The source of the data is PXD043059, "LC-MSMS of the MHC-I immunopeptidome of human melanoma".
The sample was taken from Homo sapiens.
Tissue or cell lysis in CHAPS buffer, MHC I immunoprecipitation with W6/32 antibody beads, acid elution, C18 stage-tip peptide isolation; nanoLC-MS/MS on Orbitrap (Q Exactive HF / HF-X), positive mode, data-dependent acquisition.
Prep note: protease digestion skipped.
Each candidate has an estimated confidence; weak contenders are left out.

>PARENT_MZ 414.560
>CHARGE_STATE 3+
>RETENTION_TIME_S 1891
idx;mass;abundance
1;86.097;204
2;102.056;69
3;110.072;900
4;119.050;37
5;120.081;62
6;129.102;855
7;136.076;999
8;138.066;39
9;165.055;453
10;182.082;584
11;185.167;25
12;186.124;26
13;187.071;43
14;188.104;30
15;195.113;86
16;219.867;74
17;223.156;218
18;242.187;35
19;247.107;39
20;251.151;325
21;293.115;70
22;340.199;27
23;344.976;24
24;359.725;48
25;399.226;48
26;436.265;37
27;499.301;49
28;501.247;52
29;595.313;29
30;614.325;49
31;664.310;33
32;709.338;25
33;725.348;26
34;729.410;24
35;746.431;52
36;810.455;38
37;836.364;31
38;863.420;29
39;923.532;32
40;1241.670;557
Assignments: 86.097 L/I immonium, 102.056 E immonium, 110.072 H immonium, 136.076 Y immonium, 182.082 y1, 186.124 internal-KG, 187.071 internal-GE, 223.156 a2, 242.187 internal-LK, 251.151 b2, 293.115 y2-H2O, 436.265 b4, 595.313 y5, 709.338 y6, 729.410 b7-NH3, 746.431 b7, 863.420 y8, 1241.670 precursor
Ranking:
* HLKGPNVKGEY - near certain
Bond coverage: 7 of 10
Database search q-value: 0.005
Protein: Neuroblast differentiation-associated protein AHNAK (AHNAK, Q09666)
Measured neutral mass: 1240.658 Da
Residues the ladder does not order: H1-L2, K8-E10